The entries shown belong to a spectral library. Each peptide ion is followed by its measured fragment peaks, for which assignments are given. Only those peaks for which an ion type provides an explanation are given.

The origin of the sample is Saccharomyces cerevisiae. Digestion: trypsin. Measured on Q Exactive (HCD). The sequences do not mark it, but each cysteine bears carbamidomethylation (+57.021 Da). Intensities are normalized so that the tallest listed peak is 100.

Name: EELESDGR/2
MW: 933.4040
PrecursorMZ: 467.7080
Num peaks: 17
84.044 25 immonium E-H2O
86.097 100 immonium L/I
88.040 15 immonium D
102.054 19 a1
158.092 4 y1-NH3
175.118 13 y1
215.137 12 int. EL-CO
231.098 18 a2
232.139 64 y2
241.082 17 b2-H2O
243.133 12 int. EL
259.093 15 b2
347.169 7 y3
434.196 39 y4
545.230 18 y5-H2O
563.236 32 y5
676.322 24 y6
Estimated confidence: confident, 99%

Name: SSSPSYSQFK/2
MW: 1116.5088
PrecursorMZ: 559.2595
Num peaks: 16
84.045 72 immonium Q-NH3
84.081 58 immonium K-NH3
101.071 59 immonium Q
129.102 85 y1-H2O
130.086 41 y1-NH3
147.076 56 a2
147.112 83 y1
157.060 62 b2-H2O
175.071 30 b2
244.092 48 b3-H2O
428.713 100 y7++
463.222 35 y8-H2O++
509.271 38 y4
672.334 34 y5
759.366 79 y6
856.419 71 y7
Estimated confidence: confident, 99%

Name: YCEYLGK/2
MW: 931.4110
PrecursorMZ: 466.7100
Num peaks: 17
84.045 5 immonium E-H2O
84.081 13 immonium K-NH3
86.096 60 immonium L/I
102.055 5 immonium E
129.102 17 y1-H2O
130.086 6 y1-NH3
136.076 100 immonium Y
147.112 9 y1
186.122 4 y2-H2O
204.135 20 y2
290.081 8 int. CE
293.113 5 int. EY
317.216 11 y3
453.143 14 b3
480.281 7 y4
609.324 8 y5
769.359 9 y6
Estimated confidence: confident, 99%

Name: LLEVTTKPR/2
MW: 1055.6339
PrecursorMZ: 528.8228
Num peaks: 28
84.081 11 immonium K-NH3
86.096 100 immonium L/I
102.055 4 immonium E
175.118 10 y1
183.113 4 int. VT-H2O
199.180 89 a2
201.123 10 int. VT
211.106 3 int. EV-H2O
215.140 5 int. LE-CO
227.174 52 b2
229.119 3 int. EV
243.133 12 int. LE
255.143 3 y2-NH3
272.172 15 y2
301.684 7 y5++
342.202 4 int. LEV
351.216 12 y6++
356.220 18 b3
400.269 8 y3
406.735 15 y7-H2O++
415.736 10 y7++
472.285 12 y8++
501.314 21 y4
602.363 51 y5
701.424 35 y6
812.459 7 y7-H2O
830.464 56 y7
943.567 4 y8
Estimated confidence: confident, 99%